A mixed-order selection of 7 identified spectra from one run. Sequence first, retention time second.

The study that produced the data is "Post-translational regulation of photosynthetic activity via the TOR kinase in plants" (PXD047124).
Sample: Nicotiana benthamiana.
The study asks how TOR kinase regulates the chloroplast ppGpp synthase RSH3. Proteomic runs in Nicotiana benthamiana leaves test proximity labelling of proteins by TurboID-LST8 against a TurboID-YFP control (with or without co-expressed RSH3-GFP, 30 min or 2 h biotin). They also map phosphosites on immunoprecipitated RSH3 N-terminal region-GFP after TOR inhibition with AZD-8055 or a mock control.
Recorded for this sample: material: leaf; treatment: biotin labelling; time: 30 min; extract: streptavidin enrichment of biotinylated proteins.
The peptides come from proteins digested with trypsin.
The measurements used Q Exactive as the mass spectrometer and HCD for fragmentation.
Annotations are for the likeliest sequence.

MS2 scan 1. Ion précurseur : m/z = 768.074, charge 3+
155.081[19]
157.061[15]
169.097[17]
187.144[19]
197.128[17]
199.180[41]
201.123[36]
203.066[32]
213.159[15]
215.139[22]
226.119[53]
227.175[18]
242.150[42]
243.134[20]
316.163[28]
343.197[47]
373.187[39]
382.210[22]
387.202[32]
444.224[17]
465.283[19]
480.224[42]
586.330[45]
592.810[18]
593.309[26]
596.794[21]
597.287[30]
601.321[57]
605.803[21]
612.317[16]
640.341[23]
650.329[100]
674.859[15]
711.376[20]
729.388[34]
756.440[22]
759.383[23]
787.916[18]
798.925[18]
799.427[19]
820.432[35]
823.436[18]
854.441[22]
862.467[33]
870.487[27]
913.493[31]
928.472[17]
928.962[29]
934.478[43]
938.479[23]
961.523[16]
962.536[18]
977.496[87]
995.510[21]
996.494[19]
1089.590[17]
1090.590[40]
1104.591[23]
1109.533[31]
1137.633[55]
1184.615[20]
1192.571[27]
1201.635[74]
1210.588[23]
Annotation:
480.224 → y4
593.309 → y5
650.329 → y6
382.210 → y7^2
820.432 → y8
934.478 → y9
1104.591 → y11
1201.635 → y12
601.321 → y12^2
674.859 → y13^2
242.150 → b3
343.197 → b4
729.388 → b8
586.330 → y6-64
756.440 → y8-64
1137.633 → y12-64
1184.615 → y12-17
592.810 → y12-17^2
640.341 → b7-18
711.376 → b8-18
316.163 → internal-PAF
373.187 → internal-PQF
387.202 → internal-PAFA
444.224 → internal-FAPQ
612.317 → internal-PAFAPQ
Peptide call: AAVTPAFAPQFPGLNGLGISM[Oxidation]AR
Match probability: 99%
Other possibilities: none found
Elution time: 47.9 minutes

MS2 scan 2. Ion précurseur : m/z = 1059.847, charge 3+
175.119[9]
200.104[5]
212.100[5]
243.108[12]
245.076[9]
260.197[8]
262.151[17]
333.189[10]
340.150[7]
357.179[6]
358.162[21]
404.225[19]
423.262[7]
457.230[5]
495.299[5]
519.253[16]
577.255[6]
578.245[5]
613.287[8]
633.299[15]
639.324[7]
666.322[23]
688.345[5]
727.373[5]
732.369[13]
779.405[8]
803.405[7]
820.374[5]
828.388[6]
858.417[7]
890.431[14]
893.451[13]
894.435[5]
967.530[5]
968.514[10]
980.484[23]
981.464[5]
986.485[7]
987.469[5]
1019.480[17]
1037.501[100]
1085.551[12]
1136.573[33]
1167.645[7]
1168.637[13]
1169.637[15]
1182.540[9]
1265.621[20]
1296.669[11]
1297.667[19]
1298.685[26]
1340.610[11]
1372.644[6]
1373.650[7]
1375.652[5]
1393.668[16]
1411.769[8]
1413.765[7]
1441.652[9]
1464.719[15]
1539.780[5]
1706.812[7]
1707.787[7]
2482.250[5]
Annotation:
175.119 → y1
262.151 → y2
333.189 → y3
404.225 → y4
519.253 → y5
666.322 → y6
779.405 → y7
893.451 → y8
980.484 → y9
1037.501 → y10
1136.573 → y11
1265.621 → y12
1393.668 → y13
1464.719 → y14
1706.812 → y16
245.076 → b2
358.162 → b3
457.230 → b4
858.417 → b8
986.485 → b9
1085.551 → b10
1372.644 → b13
1019.480 → y10-18
1375.652 → y13-18
688.345 → y13-18^2
894.435 → y17-18^2
340.150 → b3-18
613.287 → b6-18
200.104 → internal-QA
243.108 → internal-NQ
357.179 → internal-QVE
1373.650 → b13 iso1
Peptide call: EDIVSSLNQVESAVNQAQEVGSNIFDAASR
Match probability: 99%
Other possibilities: none found
Elution time: 61.0 minutes

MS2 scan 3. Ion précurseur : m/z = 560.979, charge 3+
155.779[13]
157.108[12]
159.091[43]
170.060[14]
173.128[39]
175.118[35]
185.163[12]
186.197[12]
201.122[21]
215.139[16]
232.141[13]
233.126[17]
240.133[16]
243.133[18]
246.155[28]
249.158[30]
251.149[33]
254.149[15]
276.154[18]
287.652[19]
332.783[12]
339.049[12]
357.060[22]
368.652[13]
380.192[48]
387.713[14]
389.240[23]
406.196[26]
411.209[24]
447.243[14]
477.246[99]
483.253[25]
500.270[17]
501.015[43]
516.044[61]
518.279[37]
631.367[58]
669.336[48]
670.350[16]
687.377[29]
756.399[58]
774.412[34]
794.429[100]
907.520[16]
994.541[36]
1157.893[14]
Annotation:
276.154 → y2
389.240 → y3
518.279 → y4
631.367 → y5
794.429 → y6
907.520 → y7
994.541 → y8
251.149 → b2
380.192 → b3
477.246 → b4
287.652 → b5^2
687.377 → b6
774.412 → b7
387.713 → b7^2
500.270 → y4-18
756.399 → b7-18
173.128 → internal-LS-28
201.122 → internal-LS
215.139 → internal-LE-28
243.133 → internal-LE
406.196 → internal-YLE
Peptide call: HLEPPLSIYLELEK
Match probability: 99%
Other possibilities: none found
Elution time: 50.4 minutes

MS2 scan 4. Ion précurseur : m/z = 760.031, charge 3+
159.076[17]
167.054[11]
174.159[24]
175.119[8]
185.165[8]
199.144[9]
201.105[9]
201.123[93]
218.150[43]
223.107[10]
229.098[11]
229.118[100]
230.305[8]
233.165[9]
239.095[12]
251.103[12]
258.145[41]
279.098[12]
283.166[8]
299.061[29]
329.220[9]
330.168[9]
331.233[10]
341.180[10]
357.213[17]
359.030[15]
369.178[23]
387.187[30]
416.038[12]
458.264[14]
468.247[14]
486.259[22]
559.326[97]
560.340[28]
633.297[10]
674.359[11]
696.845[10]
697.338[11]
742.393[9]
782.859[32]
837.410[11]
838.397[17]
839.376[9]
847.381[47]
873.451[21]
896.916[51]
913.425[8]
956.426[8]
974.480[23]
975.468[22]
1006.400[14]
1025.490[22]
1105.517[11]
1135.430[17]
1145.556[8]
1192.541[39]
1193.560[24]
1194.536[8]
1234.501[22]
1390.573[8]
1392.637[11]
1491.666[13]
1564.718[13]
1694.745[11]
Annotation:
218.150 → y2
331.233 → y3
559.326 → y5
674.359 → y6
837.410 → y7
974.480 → y8
1105.517 → y9
1192.541 → y10
1392.637 → y12
696.845 → y12^2
1564.718 → y14
782.859 → y14^2
847.381 → y15^2
896.916 → y16^2
1025.490 → y19^2
229.118 → b2
330.168 → b3
387.187 → b4
486.259 → b5
369.178 → b4-18
468.247 → b5-18
201.123 → a2
458.264 → a5
159.076 → internal-TG
199.144 → internal-VV
201.105 → internal-PM-28
229.098 → internal-PM
251.103 → internal-YD-28
258.145 → internal-TGV
279.098 → internal-YD
357.213 → internal-TGVV
Peptide call: VETGVVEGDTVSMHYDPMIAK
Match probability: 99%
Other possibilities: none found
Elution time: 34.2 minutes

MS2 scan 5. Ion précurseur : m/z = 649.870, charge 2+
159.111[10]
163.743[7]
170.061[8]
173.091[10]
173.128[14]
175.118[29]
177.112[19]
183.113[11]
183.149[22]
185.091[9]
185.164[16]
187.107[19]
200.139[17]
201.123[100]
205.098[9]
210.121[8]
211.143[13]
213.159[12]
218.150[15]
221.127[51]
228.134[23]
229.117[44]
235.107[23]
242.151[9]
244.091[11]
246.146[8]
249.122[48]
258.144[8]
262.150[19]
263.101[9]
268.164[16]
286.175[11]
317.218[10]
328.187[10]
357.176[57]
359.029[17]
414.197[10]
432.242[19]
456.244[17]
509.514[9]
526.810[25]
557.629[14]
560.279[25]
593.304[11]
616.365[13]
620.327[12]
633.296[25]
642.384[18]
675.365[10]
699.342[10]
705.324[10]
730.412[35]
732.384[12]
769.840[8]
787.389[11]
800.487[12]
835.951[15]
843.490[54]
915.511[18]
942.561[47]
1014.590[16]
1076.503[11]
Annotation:
218.150 → y2
317.218 → y3
432.242 → y4
616.365 → y6
730.412 → y7
843.490 → y8
942.561 → y9
229.117 → b2
357.176 → b3
456.244 → b4
200.139 → y2-18
526.810 → y10-18^2
201.123 → a2
328.187 → internal-LDV
414.197 → internal-NALD
Peptide call: DLQVLNALDVAK
Match probability: 99%
Other possibilities: none found
Elution time: 41.8 minutes

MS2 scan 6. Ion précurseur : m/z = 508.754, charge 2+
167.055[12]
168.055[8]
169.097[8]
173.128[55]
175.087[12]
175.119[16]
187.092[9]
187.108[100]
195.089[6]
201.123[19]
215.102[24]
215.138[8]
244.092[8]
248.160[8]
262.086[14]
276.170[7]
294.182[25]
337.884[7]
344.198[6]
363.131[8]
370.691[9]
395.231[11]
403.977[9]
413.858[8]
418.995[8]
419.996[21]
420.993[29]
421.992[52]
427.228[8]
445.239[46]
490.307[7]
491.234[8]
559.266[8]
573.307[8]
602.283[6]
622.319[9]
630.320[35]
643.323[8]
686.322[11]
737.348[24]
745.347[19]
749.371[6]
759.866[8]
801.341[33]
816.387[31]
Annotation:
175.119 → y1
630.320 → y6
745.347 → y7
816.387 → y8
201.123 → b2
173.128 → a2
244.092 → internal-ADG
Peptide call: SLADGPTAER
Match probability: 99%
Other possibilities: none found
Elution time: 15.2 minutes

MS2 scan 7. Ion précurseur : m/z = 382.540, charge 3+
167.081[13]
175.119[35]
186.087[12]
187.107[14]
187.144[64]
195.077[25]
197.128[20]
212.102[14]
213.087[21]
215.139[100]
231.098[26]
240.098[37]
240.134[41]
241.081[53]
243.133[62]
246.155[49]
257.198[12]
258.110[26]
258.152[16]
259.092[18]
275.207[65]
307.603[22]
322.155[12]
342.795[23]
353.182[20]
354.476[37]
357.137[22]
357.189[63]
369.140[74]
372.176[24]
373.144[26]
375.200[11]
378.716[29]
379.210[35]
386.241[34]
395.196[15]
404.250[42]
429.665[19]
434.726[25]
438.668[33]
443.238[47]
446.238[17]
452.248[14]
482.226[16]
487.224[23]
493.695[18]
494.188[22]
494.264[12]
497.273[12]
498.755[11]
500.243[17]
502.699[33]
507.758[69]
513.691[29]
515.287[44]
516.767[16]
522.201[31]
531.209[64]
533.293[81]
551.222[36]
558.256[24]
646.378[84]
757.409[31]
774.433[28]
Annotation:
275.207 → y2
404.250 → y3
533.293 → y4
646.378 → y5
774.433 → y6
452.248 → y7^2
516.767 → y8^2
243.133 → b2
372.176 → b3
500.243 → b4
257.198 → y2-18
386.241 → y3-18
515.287 → y4-18
757.409 → y6-17
378.716 → y6-18^2
379.210 → y6-17^2
443.238 → y7-18^2
507.758 → y8-18^2
482.226 → b4-18
215.139 → a2
231.098 → internal-EE-28
240.098 → internal-EQ-18
241.081 → internal-EE-18
258.110 → internal-EQ
259.092 → internal-EE
Peptide call: LEEQLEEKK
Match probability: 99%
Other possibilities: none found
Elution time: 14.1 minutes